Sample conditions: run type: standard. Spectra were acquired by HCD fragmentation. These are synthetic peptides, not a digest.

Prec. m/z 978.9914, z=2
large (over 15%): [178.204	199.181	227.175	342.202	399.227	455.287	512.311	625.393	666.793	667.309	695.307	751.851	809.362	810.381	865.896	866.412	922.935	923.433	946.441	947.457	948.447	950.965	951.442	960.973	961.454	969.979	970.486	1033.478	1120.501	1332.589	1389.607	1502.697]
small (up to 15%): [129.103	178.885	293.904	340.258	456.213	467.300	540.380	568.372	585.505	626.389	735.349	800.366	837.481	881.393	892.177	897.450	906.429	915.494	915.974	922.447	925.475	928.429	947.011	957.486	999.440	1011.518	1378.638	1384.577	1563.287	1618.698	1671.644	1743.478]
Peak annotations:
mz,ion
735.35,y(7)
946.44,y(10) +PGG
1033.48,y(11) +S
1120.50,y(12) +S
1332.59,y(14) +PD
666.79,y(14)^2
1389.61,y(15) +G
695.31,y(15)^2
1502.70,y(16) +L
751.85,y(16)^2
809.36,y(17)^2 +D
865.90,y(18)^2 +L
922.45,y(19)^2 +L
227.18,b(2) +LL
340.26,b(3) +L
455.29,b(4) +D
568.37,b(5) +L
625.39,b(6) +G
837.48,b(8) +PD
129.10,y(1)-H2O
928.43,y(10)-H2O
800.37,y(17)-H2O^2
199.18,a(2)
540.38,a(5)
969.98,parent-H2O^2
970.49,parent-NH3^2
342.20,internal-LLD
399.23,internal-LDLG
Possible sequences:
- LLLDLGPDSSPGGGGGC(cam)KEK (prob. 0.99)
Modifications: carbamidomethylation on C17
Molecular formula: C82H137N23O30S
Theoretical neutral mass: 1955.9622 Da
Precursor error: +3.1 ppm
Intensity explained: 63%
Bonds covered: 10 of 19
Observed mass: 1955.968 Da